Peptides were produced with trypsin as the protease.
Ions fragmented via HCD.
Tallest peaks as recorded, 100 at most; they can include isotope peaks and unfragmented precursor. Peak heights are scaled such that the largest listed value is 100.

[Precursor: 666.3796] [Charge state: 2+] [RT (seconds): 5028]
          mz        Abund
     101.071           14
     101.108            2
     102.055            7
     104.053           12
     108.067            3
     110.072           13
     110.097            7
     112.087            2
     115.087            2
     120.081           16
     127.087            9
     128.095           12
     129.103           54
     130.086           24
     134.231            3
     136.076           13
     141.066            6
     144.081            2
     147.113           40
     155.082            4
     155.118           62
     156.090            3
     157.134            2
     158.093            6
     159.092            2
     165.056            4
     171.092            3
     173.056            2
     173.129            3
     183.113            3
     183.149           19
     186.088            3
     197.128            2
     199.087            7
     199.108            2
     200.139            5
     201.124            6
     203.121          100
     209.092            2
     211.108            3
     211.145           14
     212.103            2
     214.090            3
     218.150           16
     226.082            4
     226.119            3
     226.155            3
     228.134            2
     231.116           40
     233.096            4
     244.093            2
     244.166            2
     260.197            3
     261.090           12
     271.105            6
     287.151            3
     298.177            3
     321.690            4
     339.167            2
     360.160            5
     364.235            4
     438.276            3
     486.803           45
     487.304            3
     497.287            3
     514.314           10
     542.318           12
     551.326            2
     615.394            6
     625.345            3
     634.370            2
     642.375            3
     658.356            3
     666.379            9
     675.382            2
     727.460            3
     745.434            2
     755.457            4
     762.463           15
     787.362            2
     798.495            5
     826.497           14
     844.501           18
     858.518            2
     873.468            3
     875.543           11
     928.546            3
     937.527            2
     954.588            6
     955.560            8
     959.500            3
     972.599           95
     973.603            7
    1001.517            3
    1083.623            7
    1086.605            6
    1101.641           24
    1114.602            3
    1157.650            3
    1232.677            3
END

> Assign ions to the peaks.
- 147.113: y1 +K
- 218.150: y2 +A
- 615.394: y5 +RQL
- 762.463: y6 +F
- 875.543: y7 +L
- 438.276: y7++
- 972.599: y8 +P
- 486.803: y8++
- 1101.641: y9 +E
- 551.326: y9++
- 1232.677: y10 +M
- 231.116: b2 +VM
- 360.160: b3 +E
- 873.468: b7
- 1001.517: b8 +Q
- 1114.602: b9 +L
- 129.103: y1-H2O
- 130.086: y1-NH3
- 200.139: y2-H2O
- 201.124: y2-NH3
- 745.434: y6-NH3
- 858.518: y7-NH3
- 1083.623: y9-H2O
- 542.318: y9-H2O++
- 203.121: a2
- 666.379: p++
- 183.149: int PL-CO
- 211.145: int PL
- 233.096: int ME-CO
- 261.090: int ME
- 514.314: int PLFR
- 642.375: int PLFRQ
- 755.457: int PLFRQL
- 101.071: Q immonium
- 101.108: K immonium
- 102.055: E immonium
- 104.053: M immonium
- 112.087: R-NH3 immonium
- 120.081: F immonium
- 487.304: y8++ isotope
- 973.603: y8 isotope

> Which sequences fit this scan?
VMEPLFRQLAK, probability 0.99